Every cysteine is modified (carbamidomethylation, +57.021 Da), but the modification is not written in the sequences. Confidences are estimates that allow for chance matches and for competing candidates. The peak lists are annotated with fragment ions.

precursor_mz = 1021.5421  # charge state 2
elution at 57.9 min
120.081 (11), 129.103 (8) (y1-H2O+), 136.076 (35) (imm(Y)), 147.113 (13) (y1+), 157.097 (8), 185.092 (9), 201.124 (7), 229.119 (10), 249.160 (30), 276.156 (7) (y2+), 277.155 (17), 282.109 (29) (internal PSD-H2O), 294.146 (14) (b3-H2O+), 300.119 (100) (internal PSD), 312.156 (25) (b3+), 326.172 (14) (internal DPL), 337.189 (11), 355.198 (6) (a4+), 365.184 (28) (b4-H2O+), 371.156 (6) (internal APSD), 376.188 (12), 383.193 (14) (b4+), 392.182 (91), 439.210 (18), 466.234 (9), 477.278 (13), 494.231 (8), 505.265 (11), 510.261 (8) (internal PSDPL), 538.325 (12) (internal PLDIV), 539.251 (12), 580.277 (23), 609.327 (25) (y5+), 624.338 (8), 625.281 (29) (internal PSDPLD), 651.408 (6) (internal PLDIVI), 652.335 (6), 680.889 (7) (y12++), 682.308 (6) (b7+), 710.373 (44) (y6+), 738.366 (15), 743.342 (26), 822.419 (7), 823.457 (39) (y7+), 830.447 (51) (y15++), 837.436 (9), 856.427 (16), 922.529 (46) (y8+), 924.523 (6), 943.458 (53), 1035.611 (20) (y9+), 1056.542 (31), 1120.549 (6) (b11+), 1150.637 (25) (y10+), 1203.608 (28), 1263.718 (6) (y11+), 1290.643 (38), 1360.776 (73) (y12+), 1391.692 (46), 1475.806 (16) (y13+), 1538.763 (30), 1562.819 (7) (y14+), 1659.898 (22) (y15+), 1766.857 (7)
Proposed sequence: [Gln->pyro-Glu]-QLSAPSDPLDIVITGLYEK
Confidence: confident, 99%
Formula: C93H148N20O31 | Mass error: +3.8 ppm | Cleavages seen: 14 of 18 | Observed mass: 2041.070 Da | Residues whose order the peaks leave open: Q1-S3, G15-Y17

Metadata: Taxon: Homo sapiens. Fragmentation by HCD.